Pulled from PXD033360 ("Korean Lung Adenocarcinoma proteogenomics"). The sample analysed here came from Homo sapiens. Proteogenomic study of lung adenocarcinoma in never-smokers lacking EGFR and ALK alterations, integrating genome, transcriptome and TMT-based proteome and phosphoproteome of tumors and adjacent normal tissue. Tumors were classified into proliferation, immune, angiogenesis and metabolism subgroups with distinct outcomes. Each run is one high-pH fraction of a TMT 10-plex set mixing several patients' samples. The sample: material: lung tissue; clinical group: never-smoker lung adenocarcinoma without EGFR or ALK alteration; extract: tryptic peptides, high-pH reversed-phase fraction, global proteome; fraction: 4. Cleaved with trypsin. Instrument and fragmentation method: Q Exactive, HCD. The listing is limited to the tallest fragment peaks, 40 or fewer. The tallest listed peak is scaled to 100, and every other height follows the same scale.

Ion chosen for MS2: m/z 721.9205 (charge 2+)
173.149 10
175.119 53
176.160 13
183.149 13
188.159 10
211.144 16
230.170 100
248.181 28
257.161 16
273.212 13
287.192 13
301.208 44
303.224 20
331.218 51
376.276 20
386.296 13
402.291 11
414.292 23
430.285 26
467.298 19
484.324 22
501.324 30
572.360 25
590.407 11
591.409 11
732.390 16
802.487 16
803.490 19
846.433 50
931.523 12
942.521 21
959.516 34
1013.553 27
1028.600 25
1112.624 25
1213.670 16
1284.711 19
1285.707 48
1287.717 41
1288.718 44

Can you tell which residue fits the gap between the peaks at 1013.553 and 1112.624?
The residue matching the gap of 99.071 is valine (V), residue mass 99.068.

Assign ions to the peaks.
y1 175.119; internal LP-CO 183.149; internal LP 211.144; whole tag 230.170; y2-NH3 257.161; a1 303.224; b1 331.218; a2 402.291; b2 430.285; y4-NH3 467.298; y4 484.324; b3 501.324; b4 572.360; b5 732.390; b6 846.433; a7 931.523; y8 942.521; b7 959.516; y9 1013.553; y10 1112.624

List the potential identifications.
(+229.16)-TVAAC(+57.02)NLPIVR (very strong)

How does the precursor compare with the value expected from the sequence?
Theoretical m/z = 721.9212, thus error = -0.9 ppm.

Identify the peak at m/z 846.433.
The peak at m/z 846.433 comes from b6, that is, the first 6 residues (TVAACN), charge 1+.

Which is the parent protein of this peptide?
Protein AMBP (AMBP, P02760), residues 283 to 293.